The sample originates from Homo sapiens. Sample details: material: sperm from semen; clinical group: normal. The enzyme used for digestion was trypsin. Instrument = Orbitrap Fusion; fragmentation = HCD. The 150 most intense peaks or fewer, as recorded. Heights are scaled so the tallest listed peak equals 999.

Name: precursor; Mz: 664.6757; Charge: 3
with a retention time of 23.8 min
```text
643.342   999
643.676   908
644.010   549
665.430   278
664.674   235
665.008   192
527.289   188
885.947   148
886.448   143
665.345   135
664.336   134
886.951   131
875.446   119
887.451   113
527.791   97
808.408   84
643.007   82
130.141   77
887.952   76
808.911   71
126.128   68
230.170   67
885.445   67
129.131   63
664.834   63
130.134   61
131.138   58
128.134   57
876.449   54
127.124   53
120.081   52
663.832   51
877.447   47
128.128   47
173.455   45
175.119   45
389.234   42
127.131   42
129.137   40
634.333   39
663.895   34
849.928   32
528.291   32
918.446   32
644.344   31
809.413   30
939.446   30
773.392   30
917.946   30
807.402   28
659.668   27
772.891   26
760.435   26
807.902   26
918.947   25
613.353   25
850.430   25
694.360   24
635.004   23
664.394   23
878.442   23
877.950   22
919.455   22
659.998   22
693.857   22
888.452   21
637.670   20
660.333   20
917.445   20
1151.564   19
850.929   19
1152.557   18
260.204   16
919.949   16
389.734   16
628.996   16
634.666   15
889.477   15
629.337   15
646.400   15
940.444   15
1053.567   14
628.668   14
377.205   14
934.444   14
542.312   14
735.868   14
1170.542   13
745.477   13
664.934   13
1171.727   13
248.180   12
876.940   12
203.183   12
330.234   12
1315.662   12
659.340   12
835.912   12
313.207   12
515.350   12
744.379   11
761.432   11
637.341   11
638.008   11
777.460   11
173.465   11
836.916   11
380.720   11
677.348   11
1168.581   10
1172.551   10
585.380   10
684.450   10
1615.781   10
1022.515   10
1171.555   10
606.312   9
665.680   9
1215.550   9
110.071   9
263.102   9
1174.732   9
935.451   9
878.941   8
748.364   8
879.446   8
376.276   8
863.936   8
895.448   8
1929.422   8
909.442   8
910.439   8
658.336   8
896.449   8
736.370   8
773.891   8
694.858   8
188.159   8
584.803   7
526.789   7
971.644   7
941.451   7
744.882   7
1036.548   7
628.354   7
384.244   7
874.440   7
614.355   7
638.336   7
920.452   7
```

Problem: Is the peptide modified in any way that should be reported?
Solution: Yes. Modification(s): a TMT 6/10/11-plex tag on the N-terminus, oxidation on M1 and a TMT 6/10/11-plex tag on K12.

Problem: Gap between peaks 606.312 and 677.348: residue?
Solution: A difference of 71.036 is observed; it matches alanine (A), residue mass 71.037.

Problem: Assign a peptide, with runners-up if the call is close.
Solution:
  [TMT6plex]-M[Oxidation]AGTAFDFENMK[TMT6plex]R (firm, 99%)

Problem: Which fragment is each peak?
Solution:
mz,ion
643.342,precursor-CH4SO^3+
643.676,precursor-CH4SO^3+ isotope
644.010,precursor-CH4SO^3+ 2nd isotope
664.674,precursor^3+
665.008,precursor^3+ isotope
527.289,y6^2+
665.345,precursor^3+ 2nd isotope
875.446,b7-CH4SO
527.791,y6^2+ isotope
808.408,y12^2+
130.141,reporter ion
808.911,y12^2+ isotope
126.128,reporter ion
230.170,intact tag
129.131,reporter ion
130.134,reporter ion
131.138,reporter ion
128.134,reporter ion
876.449,b7-CH4SO isotope
127.124,reporter ion
120.081,immonium F
877.447,b7-CH4SO 2nd isotope
128.128,reporter ion
175.119,y1
389.234,y4^2+
127.131,reporter ion
129.137,reporter ion
528.291,y6^2+ 2nd isotope
644.344,precursor-CH4SO^3+ 3rd isotope
809.413,y12^2+ 2nd isotope
939.446,b7
773.392,y11^2+ isotope
772.891,y11^2+
760.435,y4-NH3
613.353,b5-CH4SO
694.360,y9^2+ isotope
693.857,y9^2+
1151.564,y7-NH3
389.734,y4^2+ isotope
889.477,y5-NH3
940.444,b7 isotope
1053.567,y6
377.205,b1
542.312,b4-CH4SO
735.868,y10-NH3^2+
1315.662,y8
659.340,b5-H2O
515.350,y2-NH3
744.379,y10^2+
761.432,y4-NH3 isotope
777.460,y4
380.720,y4-NH3^2+
677.348,b5
1022.515,b8-CH4SO
606.312,b4
665.680,precursor^3+ 3rd isotope
1215.550,b9
658.336,y8^2+
736.370,y10-NH3^2+ isotope
773.891,y11^2+ 2nd isotope
694.858,y9^2+ 2nd isotope
584.803,y7^2+
941.451,b7 2nd isotope
744.882,y10^2+ isotope
1036.548,y6-NH3
384.244,b2-CH4SO
614.355,b5-CH4SO isotope

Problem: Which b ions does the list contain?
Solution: b1, b4, b5, b7 and b9.

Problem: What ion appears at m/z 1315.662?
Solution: The peak at m/z 1315.662 is y8: the last 8 residues (FDFENMKR), charge 1+.

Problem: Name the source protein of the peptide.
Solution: Rab GDP dissociation inhibitor alpha (GDI1, P31150), residues 424 to 436.